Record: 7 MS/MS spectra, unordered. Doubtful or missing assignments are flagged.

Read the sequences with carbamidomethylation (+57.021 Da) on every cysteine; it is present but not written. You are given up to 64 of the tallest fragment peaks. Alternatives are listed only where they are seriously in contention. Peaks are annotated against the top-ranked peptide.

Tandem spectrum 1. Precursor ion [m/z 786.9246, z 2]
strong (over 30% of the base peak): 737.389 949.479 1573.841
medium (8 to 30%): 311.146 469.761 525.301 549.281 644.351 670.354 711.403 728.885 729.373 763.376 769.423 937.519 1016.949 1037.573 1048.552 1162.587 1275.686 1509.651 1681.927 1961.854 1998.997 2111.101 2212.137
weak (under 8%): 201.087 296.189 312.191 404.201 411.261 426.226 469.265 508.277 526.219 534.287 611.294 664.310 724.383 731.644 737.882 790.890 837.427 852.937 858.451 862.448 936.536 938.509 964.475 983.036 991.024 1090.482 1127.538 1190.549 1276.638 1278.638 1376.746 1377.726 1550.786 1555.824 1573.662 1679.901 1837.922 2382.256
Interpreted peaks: y4 549.281 | y5 664.310 | y6 763.376 | y7 862.448 | y8 949.479 | y9 1048.552 | y10 1162.587 | y11 1275.686 | y12 1376.746 | y13^2 737.389 | b4 411.261 | b5 525.301 | b7 711.403 | y13-NH3^2 728.885 | b5-NH3 508.277 | PTL internal 312.191
Proposed sequence: VPTLNVSVVDLTCR
Confidence: 0.75
Other contenders: none of these (prob. 0.25)

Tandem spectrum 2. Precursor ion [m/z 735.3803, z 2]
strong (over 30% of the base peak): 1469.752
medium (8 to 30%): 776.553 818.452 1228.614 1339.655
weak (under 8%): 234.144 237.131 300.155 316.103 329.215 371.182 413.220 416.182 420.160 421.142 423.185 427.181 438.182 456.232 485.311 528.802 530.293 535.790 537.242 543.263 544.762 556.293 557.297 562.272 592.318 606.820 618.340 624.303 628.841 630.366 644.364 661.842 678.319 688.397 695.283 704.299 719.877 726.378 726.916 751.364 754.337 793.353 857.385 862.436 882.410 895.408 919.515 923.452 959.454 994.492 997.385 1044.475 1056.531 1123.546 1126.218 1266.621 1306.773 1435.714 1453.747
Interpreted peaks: y2 234.144 | y6 618.340 | y8 818.452 | y9 919.515 | y11^2 557.297 | y12 1228.614 | b9 923.452 | b10 994.492 | b11 1123.546 | b11^2 562.272 | y3-H2O 329.215 | y13-NH3 1339.655 | p-H2O^2 726.378 | p 1469.752
Proposed sequence: LQN[Deamidated]GHTSLAAELSK
Confidence: 0.98

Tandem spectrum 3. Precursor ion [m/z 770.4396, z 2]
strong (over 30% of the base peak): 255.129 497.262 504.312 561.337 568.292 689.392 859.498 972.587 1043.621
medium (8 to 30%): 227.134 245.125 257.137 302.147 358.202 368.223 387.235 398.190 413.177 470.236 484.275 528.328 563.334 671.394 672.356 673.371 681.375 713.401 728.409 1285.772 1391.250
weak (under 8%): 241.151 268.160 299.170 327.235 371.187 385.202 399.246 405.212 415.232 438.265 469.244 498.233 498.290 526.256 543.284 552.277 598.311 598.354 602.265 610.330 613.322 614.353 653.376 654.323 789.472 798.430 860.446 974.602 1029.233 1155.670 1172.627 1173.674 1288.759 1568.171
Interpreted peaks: y4 504.312 | y5 561.337 | y6 689.392 | y8 859.498 | y9 972.587 | y10 1043.621 | y12 1285.772 | b2 255.129 | b3 368.223 | b4 497.262 | b5 568.292 | b6 681.375 | y6-NH3 672.356 | a2 227.134 | PF internal 245.125 | AVQ internal 299.170 | GPF internal 302.147 | GPFI internal 415.232
Proposed sequence: [Delta:H(2)C(2)]-VEIEAIAVQGPFIK
Confidence: 0.90

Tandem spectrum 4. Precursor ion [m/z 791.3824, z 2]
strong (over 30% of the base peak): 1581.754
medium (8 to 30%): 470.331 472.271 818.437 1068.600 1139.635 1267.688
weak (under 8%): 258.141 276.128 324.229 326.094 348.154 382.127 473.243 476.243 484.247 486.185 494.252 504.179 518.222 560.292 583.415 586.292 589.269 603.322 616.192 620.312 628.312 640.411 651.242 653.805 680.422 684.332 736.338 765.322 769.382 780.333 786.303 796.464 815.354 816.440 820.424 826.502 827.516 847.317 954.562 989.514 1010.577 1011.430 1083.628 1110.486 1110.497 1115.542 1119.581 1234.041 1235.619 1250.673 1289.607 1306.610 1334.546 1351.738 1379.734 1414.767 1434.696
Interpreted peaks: -
Proposed sequence: no reliable match

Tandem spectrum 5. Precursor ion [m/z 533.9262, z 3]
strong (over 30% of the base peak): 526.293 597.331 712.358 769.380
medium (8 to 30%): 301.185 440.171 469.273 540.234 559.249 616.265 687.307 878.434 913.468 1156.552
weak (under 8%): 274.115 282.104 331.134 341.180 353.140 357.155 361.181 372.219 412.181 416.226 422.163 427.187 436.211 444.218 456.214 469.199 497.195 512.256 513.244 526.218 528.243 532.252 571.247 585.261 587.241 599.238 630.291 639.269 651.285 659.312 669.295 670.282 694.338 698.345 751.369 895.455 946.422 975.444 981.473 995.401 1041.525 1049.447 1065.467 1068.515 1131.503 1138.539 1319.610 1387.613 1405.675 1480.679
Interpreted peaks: -
Proposed sequence: unassigned

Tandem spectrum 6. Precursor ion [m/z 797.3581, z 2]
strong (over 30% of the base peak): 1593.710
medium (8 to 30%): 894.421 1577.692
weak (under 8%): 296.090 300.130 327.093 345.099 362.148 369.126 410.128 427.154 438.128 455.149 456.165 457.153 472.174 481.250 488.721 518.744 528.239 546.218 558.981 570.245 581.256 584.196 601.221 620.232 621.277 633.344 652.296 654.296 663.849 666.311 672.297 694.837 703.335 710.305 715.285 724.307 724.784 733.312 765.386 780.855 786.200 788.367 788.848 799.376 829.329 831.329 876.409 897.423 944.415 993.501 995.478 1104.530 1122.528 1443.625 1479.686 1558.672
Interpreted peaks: y4 581.256 | y5 652.296 | y6 765.386 | y7 894.421 | y8 993.501 | y9 1122.528 | b5 472.174 | b6 601.221 | b8 829.329 | b13^2 724.307 | y7-H2O 876.409 | y9-H2O 1104.530 | b4-NH3 327.093 | b5-NH3 455.149 | b6-NH3 584.196 | p-H2O^2 788.367 | p-NH3^2 788.848 | p 1593.710 | GNQ internal 300.130
Proposed sequence: N[Deamidated]GGNQEVEIAHCHK
Confidence: 0.85
Other contenders: NGGN[Deamidated]QEVEIAHCHK (prob. 0.10)
These differ only in where the modification sits.

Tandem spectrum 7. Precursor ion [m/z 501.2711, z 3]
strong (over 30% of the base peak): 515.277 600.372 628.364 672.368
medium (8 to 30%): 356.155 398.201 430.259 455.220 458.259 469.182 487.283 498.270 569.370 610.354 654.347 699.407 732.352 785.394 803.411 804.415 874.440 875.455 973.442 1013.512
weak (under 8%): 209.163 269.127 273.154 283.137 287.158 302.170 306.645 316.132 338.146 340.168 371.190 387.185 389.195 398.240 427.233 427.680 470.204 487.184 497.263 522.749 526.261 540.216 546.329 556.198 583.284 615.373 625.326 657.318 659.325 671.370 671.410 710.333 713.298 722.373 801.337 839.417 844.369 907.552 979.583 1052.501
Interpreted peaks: y6 546.329 | y8 672.368 | y9 803.411 | y10 874.440 | b4 458.259 | b5 515.277 | b6 628.364 | b7 699.407 | b11 1013.512 | y8-H2O 654.347 | y9-H2O 785.394 | b5-H2O 497.263 | b6-H2O 610.354 | a6 600.372 | a7 671.410 | SEIG internal 387.185
Proposed sequence: KSEIGIAMGS[Dehydrated]GTAVAK
Confidence: 0.35
Other contenders: none of these (prob. 0.65)

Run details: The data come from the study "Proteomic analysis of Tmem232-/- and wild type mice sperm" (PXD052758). The sample analysed here came from Mus musculus. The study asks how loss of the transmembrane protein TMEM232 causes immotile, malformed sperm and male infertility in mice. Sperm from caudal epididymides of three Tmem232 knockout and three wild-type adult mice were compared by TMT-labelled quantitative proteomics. Protease: trypsin. MS instrument: timsTOF Pro. The software merged each recognised isotope cluster into one peak at charge 1.